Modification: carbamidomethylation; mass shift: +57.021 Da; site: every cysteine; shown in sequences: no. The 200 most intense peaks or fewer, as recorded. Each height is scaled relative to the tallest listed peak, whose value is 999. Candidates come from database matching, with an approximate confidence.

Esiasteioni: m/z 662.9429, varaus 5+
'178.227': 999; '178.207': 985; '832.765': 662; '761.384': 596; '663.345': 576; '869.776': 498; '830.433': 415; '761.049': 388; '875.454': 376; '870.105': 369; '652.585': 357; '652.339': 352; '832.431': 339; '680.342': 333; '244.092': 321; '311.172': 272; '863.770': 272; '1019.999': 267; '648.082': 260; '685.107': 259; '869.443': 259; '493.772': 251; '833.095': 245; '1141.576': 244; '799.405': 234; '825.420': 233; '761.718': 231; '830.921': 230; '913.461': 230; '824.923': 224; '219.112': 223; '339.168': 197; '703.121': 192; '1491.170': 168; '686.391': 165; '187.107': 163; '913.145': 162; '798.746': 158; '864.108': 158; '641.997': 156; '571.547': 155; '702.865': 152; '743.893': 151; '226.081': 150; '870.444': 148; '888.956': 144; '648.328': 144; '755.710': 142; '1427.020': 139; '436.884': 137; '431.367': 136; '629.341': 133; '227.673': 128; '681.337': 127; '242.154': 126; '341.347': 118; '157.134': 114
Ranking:
1. ENIFAIQTLK[GG]DFQYIDRDGKDQGINVR: high, 90%
Modified residues: a diglycine remnant of ubiquitin on K10
Theoretical neutral mass: 3309.6742 Da
Error: +1.2 ppm
Intensity explained: 37%
Backbone bonds with an ion: 12 of 26
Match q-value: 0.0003
Protein: Epsin-2 (EPN2, O95208)
Location: 98-124
Observed mass: 3309.678 Da
Order not shown by the fragments: E1-N2, I3-Q7, I15-D16, R17-D18, G19-D21, Q22-R27
Marked peaks:
b2-H2O: 226.081
b2: 244.092
b3-H2O: 339.168
y9++: 493.772
y11++: 629.341
y16+++: 641.997
y17+++: 680.342
y6: 686.391
y18+++: 761.049
y18+++ isotope: 761.384
y18+++ 2nd isotope: 761.718
y19+++: 798.746
b7-NH3: 799.405
y14++: 824.923
y14++ isotope: 825.420
y20+++: 832.431
y20+++ isotope: 832.765
y20+++ 2nd isotope: 833.095
y15++: 888.956
b14++: 913.461
y17++: 1019.999

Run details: In terms of species, the sample is from Homo sapiens. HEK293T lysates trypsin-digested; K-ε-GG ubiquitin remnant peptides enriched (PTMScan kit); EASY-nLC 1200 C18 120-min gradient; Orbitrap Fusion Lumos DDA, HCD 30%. The sample: strain: HEK293T; material: cells; genotype: mysterin RING finger and RZ finger mutant (H4014N/H4509A) overexpression; extract: K-ε-GG ubiquitin remnant peptide enrichment. Proteolytic enzyme: trypsin. Tandem mass spectra were obtained on Orbitrap Fusion Lumos by means of HCD fragmentation.